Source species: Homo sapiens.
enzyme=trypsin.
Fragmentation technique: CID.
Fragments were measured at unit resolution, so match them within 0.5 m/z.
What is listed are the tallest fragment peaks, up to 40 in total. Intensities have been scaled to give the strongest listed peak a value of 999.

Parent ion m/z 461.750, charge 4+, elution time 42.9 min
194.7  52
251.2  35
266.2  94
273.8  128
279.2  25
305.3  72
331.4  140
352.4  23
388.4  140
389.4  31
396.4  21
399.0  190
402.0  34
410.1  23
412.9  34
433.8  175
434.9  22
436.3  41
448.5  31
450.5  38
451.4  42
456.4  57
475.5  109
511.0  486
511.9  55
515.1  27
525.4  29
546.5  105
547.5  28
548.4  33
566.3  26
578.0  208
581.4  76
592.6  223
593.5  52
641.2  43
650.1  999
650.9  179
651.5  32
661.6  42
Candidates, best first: {"LK(+304.21)DYAFVHFEDR": 0.99}
Intensity explained: 64%; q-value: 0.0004; Protein: Heterogeneous nuclear ribonucleoprotein R (HNRNPR, O43390); Position in protein: 373-384; Taxon: Homo sapiens; Order taken from the database: F6-H8, F9-R12
Fragment assignments:
194.7  52 ?
251.2  35 ?
266.2  94 ?
273.8  128 b2²⁺
279.2  25 ?
305.3  72 ?
331.4  140 b3²⁺
352.4  23 ?
388.4  140 ?
389.4  31 ?
396.4  21 ?
399.0  190 ?
402.0  34 ?
410.1  23 ?
412.9  34 ?
433.8  175 y10³⁺
434.9  22 ?
436.3  41 ?
448.5  31 ?
450.5  38 ?
451.4  42 ?
456.4  57 ?
475.5  109 y7²⁺
511.0  486 y8²⁺
511.9  55 ?
515.1  27 ?
525.4  29 ?
546.5  105 b2
547.5  28 b2+i
548.4  33 ?
566.3  26 y4
578.0  208 y11³⁺
581.4  76 ?
592.6  223 y9²⁺
593.5  52 ?
641.2  43 ?
650.1  999 y10²⁺
650.9  179 ?
651.5  32 ?
661.6  42 b3